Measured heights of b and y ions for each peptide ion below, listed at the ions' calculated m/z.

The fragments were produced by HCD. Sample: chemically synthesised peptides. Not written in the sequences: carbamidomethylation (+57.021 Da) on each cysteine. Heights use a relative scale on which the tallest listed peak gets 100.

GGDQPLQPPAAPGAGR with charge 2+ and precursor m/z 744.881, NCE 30
Mz: 1131.627 | abundance: 11 | ann: y12
Mz: 921.490 | abundance: 10 | ann: y10
Mz: 793.432 | abundance: 100 | ann: y9
Mz: 716.371 | abundance: 3 | ann: y15 2+
Mz: 696.331 | abundance: 12 | ann: b7
Mz: 568.273 | abundance: 10 | ann: b6
Mz: 566.317 | abundance: 4 | ann: y12 2+
Mz: 528.289 | abundance: 3 | ann: y6
Mz: 457.252 | abundance: 12 | ann: y5
Mz: 455.188 | abundance: 3 | ann: b5
Mz: 397.219 | abundance: 6 | ann: y9 2+
Mz: 358.136 | abundance: 5 | ann: b4
Mz: 230.077 | abundance: 3 | ann: b3
Mz: 175.119 | abundance: 7 | ann: y1

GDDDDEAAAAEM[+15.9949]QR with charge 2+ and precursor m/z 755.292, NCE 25
Mz: 1337.527 | abundance: 1 | ann: y12
Mz: 1335.464 | abundance: 1 | ann: b13
Mz: 1222.500 | abundance: 3 | ann: y11
Mz: 1207.406 | abundance: 2 | ann: b12
Mz: 1107.474 | abundance: 9 | ann: y10
Mz: 1060.370 | abundance: 4 | ann: b11
Mz: 992.447 | abundance: 17 | ann: y9
Mz: 931.328 | abundance: 10 | ann: b10
Mz: 863.404 | abundance: 57 | ann: y8
Mz: 860.290 | abundance: 19 | ann: b9
Mz: 792.367 | abundance: 83 | ann: y7
Mz: 789.253 | abundance: 25 | ann: b8
Mz: 721.330 | abundance: 100 | ann: y6
Mz: 718.216 | abundance: 22 | ann: b7
Mz: 669.267 | abundance: 1 | ann: y12 2+
Mz: 650.293 | abundance: 74 | ann: y5
Mz: 647.179 | abundance: 15 | ann: b6
Mz: 579.255 | abundance: 38 | ann: y4
Mz: 518.137 | abundance: 15 | ann: b5
Mz: 450.213 | abundance: 17 | ann: y3
Mz: 403.110 | abundance: 8 | ann: b4
Mz: 303.178 | abundance: 6 | ann: y2
Mz: 288.083 | abundance: 8 | ann: b3
Mz: 175.119 | abundance: 6 | ann: y1
Mz: 173.056 | abundance: 3 | ann: b2

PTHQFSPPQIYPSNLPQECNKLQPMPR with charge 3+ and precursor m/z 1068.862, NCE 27
Mz: 1908.942 | abundance: 12 | ann: y16
Mz: 1707.849 | abundance: 10 | ann: b15
Mz: 1610.814 | abundance: 11 | ann: y13
Mz: 1497.730 | abundance: 46 | ann: y12
Mz: 1480.722 | abundance: 11 | ann: b13
Mz: 1401.687 | abundance: 10 | ann: b24 2+
Mz: 1297.646 | abundance: 45 | ann: y22 2+
Mz: 1296.637 | abundance: 38 | ann: b11
Mz: 1254.130 | abundance: 44 | ann: y21 2+
Mz: 1205.604 | abundance: 11 | ann: y20 2+
Mz: 1143.576 | abundance: 13 | ann: y9
Mz: 1133.574 | abundance: 21 | ann: b10
Mz: 1020.490 | abundance: 25 | ann: b9
Mz: 954.975 | abundance: 37 | ann: y16 2+
Mz: 854.428 | abundance: 11 | ann: b15 2+
Mz: 749.369 | abundance: 56 | ann: y12 2+
Mz: 741.408 | abundance: 13 | ann: y6
Mz: 698.326 | abundance: 100 | ann: b6
Mz: 628.324 | abundance: 30 | ann: y5
Mz: 611.294 | abundance: 67 | ann: b5
Mz: 510.749 | abundance: 35 | ann: b9 2+
Mz: 500.265 | abundance: 55 | ann: y4
Mz: 464.225 | abundance: 32 | ann: b4
Mz: 336.167 | abundance: 14 | ann: b3
Mz: 272.172 | abundance: 20 | ann: y2
Mz: 199.108 | abundance: 10 | ann: b2
Mz: 175.119 | abundance: 13 | ann: y1

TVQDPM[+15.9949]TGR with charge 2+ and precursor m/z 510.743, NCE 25
Mz: 820.362 | abundance: 100 | ann: y7
Mz: 692.303 | abundance: 39 | ann: y6
Mz: 577.276 | abundance: 56 | ann: y5
Mz: 444.209 | abundance: 7 | ann: b4
Mz: 410.685 | abundance: 72 | ann: y7 2+
Mz: 333.188 | abundance: 7 | ann: y3
Mz: 329.182 | abundance: 12 | ann: b3
Mz: 289.142 | abundance: 8 | ann: y5 2+
Mz: 201.123 | abundance: 48 | ann: b2
Mz: 175.119 | abundance: 6 | ann: y1

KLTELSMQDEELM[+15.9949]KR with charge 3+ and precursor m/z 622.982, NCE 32
Mz: 1395.661 | abundance: 7 | ann: y11
Mz: 1304.604 | abundance: 5 | ann: b11
Mz: 1282.577 | abundance: 19 | ann: y10
Mz: 1195.545 | abundance: 17 | ann: y9
Mz: 1175.561 | abundance: 6 | ann: b10
Mz: 1064.504 | abundance: 34 | ann: y8
Mz: 1046.519 | abundance: 26 | ann: b9
Mz: 936.445 | abundance: 65 | ann: y7
Mz: 931.492 | abundance: 8 | ann: b8
Mz: 869.921 | abundance: 35 | ann: y14 2+
Mz: 821.419 | abundance: 36 | ann: y6
Mz: 813.379 | abundance: 100 | ann: y13 2+
Mz: 803.433 | abundance: 36 | ann: b7
Mz: 762.855 | abundance: 20 | ann: y12 2+
Mz: 698.334 | abundance: 44 | ann: y11 2+
Mz: 692.376 | abundance: 43 | ann: y5
Mz: 672.393 | abundance: 48 | ann: b6
Mz: 641.792 | abundance: 47 | ann: y10 2+
Mz: 598.276 | abundance: 16 | ann: y9 2+
Mz: 585.361 | abundance: 22 | ann: b5
Mz: 563.333 | abundance: 40 | ann: y4
Mz: 532.756 | abundance: 14 | ann: y8 2+
Mz: 472.277 | abundance: 12 | ann: b4
Mz: 468.726 | abundance: 16 | ann: y7 2+
Mz: 466.250 | abundance: 3 | ann: b8 2+
Mz: 450.249 | abundance: 28 | ann: y3
Mz: 411.213 | abundance: 27 | ann: y6 2+
Mz: 346.692 | abundance: 10 | ann: y5 2+
Mz: 343.234 | abundance: 9 | ann: b3
Mz: 336.700 | abundance: 4 | ann: b6 2+
Mz: 303.214 | abundance: 18 | ann: y2
Mz: 282.170 | abundance: 13 | ann: y4 2+
Mz: 242.186 | abundance: 29 | ann: b2
Mz: 175.119 | abundance: 54 | ann: y1

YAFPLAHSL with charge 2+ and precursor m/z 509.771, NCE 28
Mz: 887.441 | abundance: 1 | ann: b8
Mz: 855.472 | abundance: 10 | ann: y8
Mz: 800.409 | abundance: 1 | ann: b7
Mz: 784.435 | abundance: 35 | ann: y7
Mz: 663.350 | abundance: 1 | ann: b6
Mz: 637.367 | abundance: 100 | ann: y6
Mz: 540.314 | abundance: 10 | ann: y5
Mz: 479.229 | abundance: 1 | ann: b4
Mz: 428.240 | abundance: 1 | ann: y8 2+
Mz: 427.230 | abundance: 11 | ann: y4
Mz: 392.721 | abundance: 35 | ann: y7 2+
Mz: 382.176 | abundance: 7 | ann: b3
Mz: 356.193 | abundance: 17 | ann: y3
Mz: 319.187 | abundance: 30 | ann: y6 2+
Mz: 235.108 | abundance: 71 | ann: b2
Mz: 219.134 | abundance: 3 | ann: y2
Mz: 132.102 | abundance: 2 | ann: y1
Mz: 110.071 | abundance: 2 | ann: immonium H

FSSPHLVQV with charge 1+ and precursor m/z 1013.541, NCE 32
Mz: 896.462 | abundance: 24 | ann: b8
Mz: 768.404 | abundance: 70 | ann: b7
Mz: 692.409 | abundance: 31 | ann: y6
Mz: 669.336 | abundance: 100 | ann: b6
Mz: 595.356 | abundance: 13 | ann: y5
Mz: 556.251 | abundance: 96 | ann: b5
Mz: 419.193 | abundance: 5 | ann: b4
Mz: 322.140 | abundance: 23 | ann: b3
Mz: 246.145 | abundance: 5 | ann: y2

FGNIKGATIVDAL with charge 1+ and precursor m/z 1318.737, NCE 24
Mz: 1187.642 | abundance: 100 | ann: b12
Mz: 1116.605 | abundance: 93 | ann: b11
Mz: 1001.578 | abundance: 88 | ann: b10
Mz: 902.509 | abundance: 83 | ann: b9
Mz: 887.520 | abundance: 15 | ann: y9
Mz: 789.425 | abundance: 23 | ann: b8
Mz: 688.378 | abundance: 23 | ann: b7
Mz: 617.341 | abundance: 14 | ann: b6
Mz: 560.319 | abundance: 17 | ann: b5
Mz: 432.224 | abundance: 21 | ann: b4
Mz: 319.140 | abundance: 9 | ann: b3

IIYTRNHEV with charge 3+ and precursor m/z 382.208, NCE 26
Mz: 918.443 | abundance: 13 | ann: y7
Mz: 761.430 | abundance: 1 | ann: b6
Mz: 755.379 | abundance: 23 | ann: y6
Mz: 654.332 | abundance: 5 | ann: y5
Mz: 516.267 | abundance: 81 | ann: y8 2+
Mz: 498.231 | abundance: 1 | ann: y4
Mz: 459.725 | abundance: 100 | ann: y7 2+
Mz: 384.188 | abundance: 3 | ann: y3
Mz: 378.193 | abundance: 7 | ann: y6 2+
Mz: 247.129 | abundance: 3 | ann: y2
Mz: 227.175 | abundance: 6 | ann: b2
Mz: 118.086 | abundance: 3 | ann: y1

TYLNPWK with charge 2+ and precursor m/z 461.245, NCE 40
Mz: 820.435 | abundance: 3 | ann: y6
Mz: 657.372 | abundance: 16 | ann: y5
Mz: 544.288 | abundance: 15 | ann: y4
Mz: 430.245 | abundance: 100 | ann: y3
Mz: 378.202 | abundance: 1 | ann: b3
Mz: 333.192 | abundance: 55 | ann: y2
Mz: 265.118 | abundance: 24 | ann: b2
Mz: 147.113 | abundance: 22 | ann: y1

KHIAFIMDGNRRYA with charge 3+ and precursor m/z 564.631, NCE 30
Mz: 956.502 | abundance: 2 | ann: b8
Mz: 782.396 | abundance: 48 | ann: y13 2+
Mz: 736.385 | abundance: 4 | ann: y6
Mz: 713.867 | abundance: 100 | ann: y12 2+
Mz: 657.325 | abundance: 75 | ann: y11 2+
Mz: 621.806 | abundance: 17 | ann: y10 2+
Mz: 597.351 | abundance: 2 | ann: b5
Mz: 564.287 | abundance: 24 | ann: b10 2+
Mz: 548.272 | abundance: 2 | ann: y9 2+
Mz: 491.730 | abundance: 2 | ann: y8 2+
Mz: 450.282 | abundance: 1 | ann: b4
Mz: 409.219 | abundance: 2 | ann: y3
Mz: 379.245 | abundance: 5 | ann: b3
Mz: 368.696 | abundance: 41 | ann: y6 2+
Mz: 266.161 | abundance: 10 | ann: b2